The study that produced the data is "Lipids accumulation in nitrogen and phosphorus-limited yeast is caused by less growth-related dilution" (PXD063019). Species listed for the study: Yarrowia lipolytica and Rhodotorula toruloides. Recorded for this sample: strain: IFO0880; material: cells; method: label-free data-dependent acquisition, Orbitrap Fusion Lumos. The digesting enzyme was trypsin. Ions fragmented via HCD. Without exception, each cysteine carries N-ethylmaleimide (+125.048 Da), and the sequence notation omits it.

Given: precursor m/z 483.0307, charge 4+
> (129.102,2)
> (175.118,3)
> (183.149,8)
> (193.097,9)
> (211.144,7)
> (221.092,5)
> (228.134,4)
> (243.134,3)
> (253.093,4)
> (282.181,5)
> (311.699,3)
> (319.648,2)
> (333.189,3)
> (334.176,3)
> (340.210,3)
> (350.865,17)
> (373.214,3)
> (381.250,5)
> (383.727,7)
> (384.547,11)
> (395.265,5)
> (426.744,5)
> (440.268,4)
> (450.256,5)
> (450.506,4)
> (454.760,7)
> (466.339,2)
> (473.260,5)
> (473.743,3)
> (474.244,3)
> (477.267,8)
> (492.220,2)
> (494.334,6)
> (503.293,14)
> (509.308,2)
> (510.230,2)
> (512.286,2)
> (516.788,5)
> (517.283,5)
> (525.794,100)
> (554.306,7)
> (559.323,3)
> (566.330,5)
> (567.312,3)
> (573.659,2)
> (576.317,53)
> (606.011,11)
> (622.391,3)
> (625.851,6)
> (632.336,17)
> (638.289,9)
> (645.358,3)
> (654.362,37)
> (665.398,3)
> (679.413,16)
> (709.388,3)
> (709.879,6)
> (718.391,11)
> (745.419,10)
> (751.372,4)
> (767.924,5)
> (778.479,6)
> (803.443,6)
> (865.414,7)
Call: LPLAVQGVTPTHRPSSLR [0.99]
Monoisotopic mass: 1928.0956 Da
Precursor error: -1.0 ppm
Intensity explained: 72%
Bond coverage: 13 of 17
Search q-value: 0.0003
Organism: Rhodotorula toruloides
Measured neutral mass: 1928.094 Da
Order not fixed by the main ion series: H12-R13, P14-L17
Fragment assignments: 175.118 = y1+, 183.149 = a2+, 211.144 = b2+, 228.134 = internal-VQ, 282.181 = internal-PLA, 350.865 = y9+++, 381.250 = internal-PLAV, 384.547 = y10+++, 395.265 = b4+, 426.744 = y7++, 454.760 = y17++++, 466.339 = a5+, 477.267 = y8++, 494.334 = b5+, 509.308 = internal-PLAVQ, 512.286 = y14+++, 516.788 = y9-H2O++, 517.283 = y9-NH3++, 525.794 = y9++, 559.323 = y5+, 566.330 = internal-PLAVQG, 567.312 = y10-H2O++, 573.659 = y16+++, 576.317 = y10++, 606.011 = y17+++, 622.391 = b6+, 625.851 = y11++, 645.358 = y12-H2O++, 654.362 = y12++, 679.413 = b7+, 709.388 = y13-H2O++, 709.879 = y13-NH3++, 718.391 = y13++, 767.924 = y14++, 778.479 = b8+, 803.443 = y15++